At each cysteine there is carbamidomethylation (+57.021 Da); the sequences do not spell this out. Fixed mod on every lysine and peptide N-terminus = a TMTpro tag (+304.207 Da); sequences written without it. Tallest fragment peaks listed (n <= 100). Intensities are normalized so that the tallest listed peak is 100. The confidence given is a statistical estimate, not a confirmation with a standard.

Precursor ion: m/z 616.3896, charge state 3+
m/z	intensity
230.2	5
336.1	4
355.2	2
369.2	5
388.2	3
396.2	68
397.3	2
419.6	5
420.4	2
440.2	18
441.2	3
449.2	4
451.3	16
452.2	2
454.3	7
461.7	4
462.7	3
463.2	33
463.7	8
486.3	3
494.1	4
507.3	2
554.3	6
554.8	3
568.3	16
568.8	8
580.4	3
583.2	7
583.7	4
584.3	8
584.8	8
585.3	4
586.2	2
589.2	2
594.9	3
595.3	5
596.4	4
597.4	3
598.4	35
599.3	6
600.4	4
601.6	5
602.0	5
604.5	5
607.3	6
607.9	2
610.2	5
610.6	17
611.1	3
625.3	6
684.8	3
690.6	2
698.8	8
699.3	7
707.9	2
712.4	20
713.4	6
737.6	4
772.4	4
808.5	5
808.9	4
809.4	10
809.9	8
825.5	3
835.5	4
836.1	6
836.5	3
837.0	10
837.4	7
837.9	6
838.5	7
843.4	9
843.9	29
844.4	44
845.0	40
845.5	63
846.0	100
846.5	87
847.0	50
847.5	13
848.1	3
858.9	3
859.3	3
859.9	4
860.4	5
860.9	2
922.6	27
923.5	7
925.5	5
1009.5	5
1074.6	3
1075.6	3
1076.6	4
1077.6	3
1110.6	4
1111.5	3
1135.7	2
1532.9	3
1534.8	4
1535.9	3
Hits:
#1 KTSPLNFK (0.99)
Mods: only the fixed ones | Molecular formula: C67[13C]21H146N14[15N]6O21 | Calculated monoisotopic mass: 1846.1498 Da | Error: -1.5 ppm | Cleavages seen: 7 of 7 | Protein: Tyrosine-protein kinase BTK (BTK, Q06187) | Location: 19-26 | Neutral mass: 1846.147 Da
Ions assigned:
451.3: y1+
452.2: y1+ isotope
461.7: y5++
463.2: b3++
568.3: b5++
580.4: y2-H2O+
598.4: y2+
599.3: y2+ isotope
610.6: parent-H2O+++
698.8: b7++
712.4: y3+
713.4: y3+ isotope
737.6: b1+
825.5: y4+
838.5: b2+
922.6: y5+
923.5: y5+ isotope
925.5: b3+
1009.5: y6+
1110.6: y7+
1111.5: y7+ isotope
1135.7: b5+

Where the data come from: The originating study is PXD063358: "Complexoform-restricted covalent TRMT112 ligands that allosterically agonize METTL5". The specimen is from Homo sapiens. Recorded for this sample: strain: Ramos; material: cells; extract: streptavidin enrichment of probe-labelled proteins (protein-directed ABPP); method: TMT multiplex, MS3, Orbitrap; multiplexed conditions: DMSO or competitors FWG-1A, FWG-1B, FWG-2A, FWG-2B (50 µM, 3 h) followed by alkyne probes FWG-3A, FWG-3B, FWG-4A, FWG-4B (10 µM, 1 h); fraction: 01. Digestion was done with trypsin. Fragment ions were generated by CID. Fragment masses are of low resolution, good to about 0.5 m/z.